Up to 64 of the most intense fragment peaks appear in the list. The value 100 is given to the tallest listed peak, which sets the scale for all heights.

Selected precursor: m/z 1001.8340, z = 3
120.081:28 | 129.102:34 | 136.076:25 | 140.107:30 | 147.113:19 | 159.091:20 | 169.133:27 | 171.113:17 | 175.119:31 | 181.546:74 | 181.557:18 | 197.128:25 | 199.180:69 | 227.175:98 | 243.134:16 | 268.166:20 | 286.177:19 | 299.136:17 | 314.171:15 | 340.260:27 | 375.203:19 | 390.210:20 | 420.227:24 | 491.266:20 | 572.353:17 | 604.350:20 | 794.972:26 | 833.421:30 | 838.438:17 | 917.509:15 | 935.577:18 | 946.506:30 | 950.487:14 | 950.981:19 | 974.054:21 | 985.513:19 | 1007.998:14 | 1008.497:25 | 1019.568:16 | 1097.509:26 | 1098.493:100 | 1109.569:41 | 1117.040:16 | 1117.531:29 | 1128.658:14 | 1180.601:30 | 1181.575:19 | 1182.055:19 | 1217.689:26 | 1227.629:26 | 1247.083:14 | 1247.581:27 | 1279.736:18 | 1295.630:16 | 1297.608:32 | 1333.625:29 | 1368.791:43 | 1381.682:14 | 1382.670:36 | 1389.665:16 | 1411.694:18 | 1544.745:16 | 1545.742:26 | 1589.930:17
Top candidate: LLLATMESMNGGKLYSNAYLNDLAGCIK
Confidence: fairly confident, 90%
Mods: none
Molecular formula: C131H215N33O41S3
Error: -3.8 ppm
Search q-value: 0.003
From protein: Aldehyde dehydrogenase 1A1 (ALDH1A1, P00352)
Location: 101-128
Assignments:
120.081:28 (none) | 129.102:34 (y1-H2O) | 136.076:25 (immonium Y) | 140.107:30 (none) | 147.113:19 (y1) | 159.091:20 (none) | 169.133:27 (none) | 171.113:17 (none) | 175.119:31 (none) | 181.546:74 (none) | 181.557:18 (none) | 197.128:25 (none) | 199.180:69 (a2) | 227.175:98 (b2) | 243.134:16 (none) | 268.166:20 (LAT-H2O internal) | 286.177:19 (LAT internal) | 299.136:17 (none) | 314.171:15 (none) | 340.260:27 (b3) | 375.203:19 (none) | 390.210:20 (none) | 420.227:24 (y4) | 491.266:20 (y5) | 572.353:17 (none) | 604.350:20 (y6) | 794.972:26 (none) | 833.421:30 (y8) | 838.438:17 (none) | 917.509:15 (none) | 935.577:18 (none) | 946.506:30 (y9) | 950.487:14 (y18++) | 950.981:19 (y18++ isotope) | 974.054:21 (none) | 985.513:19 (none) | 1007.998:14 (none) | 1008.497:25 (none) | 1019.568:16 (none) | 1097.509:26 (none) | 1098.493:100 (none) | 1109.569:41 (y10) | 1117.040:16 (none) | 1117.531:29 (none) | 1128.658:14 (none) | 1180.601:30 (y11) | 1181.575:19 (none) | 1182.055:19 (none) | 1217.689:26 (none) | 1227.629:26 (none) | 1247.083:14 (none) | 1247.581:27 (none) | 1279.736:18 (none) | 1295.630:16 (none) | 1297.608:32 (none) | 1333.625:29 (none) | 1368.791:43 (none) | 1381.682:14 (y13) | 1382.670:36 (none) | 1389.665:16 (none) | 1411.694:18 (none) | 1544.745:16 (y14) | 1545.742:26 (y14 isotope) | 1589.930:17 (none)

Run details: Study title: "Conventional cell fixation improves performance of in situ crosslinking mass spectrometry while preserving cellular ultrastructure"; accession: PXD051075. Species listed for the study: Escherichia coli and Homo sapiens. The study tests whether pre-fixing cells with 4% formaldehyde, optionally followed by Triton X-100 permeabilization, preserves cell structure and improves in situ protein labeling and crosslinking for crosslinking mass spectrometry. These runs are monovalent NHS-ester labeling experiments in A549 lung carcinoma cells, comparing live cells with formaldehyde-fixed and fixed plus permeabilized cells, to measure the percent of the proteome labeled. Sample conditions: strain: A549; material: cells; treatment: no fixation; dose: 1 mM labeling reagent; time: 30 min labeling; medium: Ham's F-12K with 10% FBS. Protease used: trypsin. Instrument used: Orbitrap Eclipse. Fragmentation used: HCD.